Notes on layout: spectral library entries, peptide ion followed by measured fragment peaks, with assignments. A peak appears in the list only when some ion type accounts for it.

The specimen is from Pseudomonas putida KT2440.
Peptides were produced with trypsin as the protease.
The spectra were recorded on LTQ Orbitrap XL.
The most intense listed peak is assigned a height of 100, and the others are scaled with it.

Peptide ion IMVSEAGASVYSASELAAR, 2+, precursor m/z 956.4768
(217.137 41.8) = a2,
(245.131 70.9) = b2,
(717.393 3.8) = y7,
(804.420 34.6) = y8,
(967.486 84.8) = y9,
(1066.552 36.7) = y10,
(1153.588 83.4) = y11,
(1224.625 24.9) = y12,
(1281.637 100.0) = y13,
(1352.676 60.5) = y14,
(1481.715 14.3) = y15,
(1568.753 41.5) = y16,
(1667.802 3.8) = y17
Confidence: firm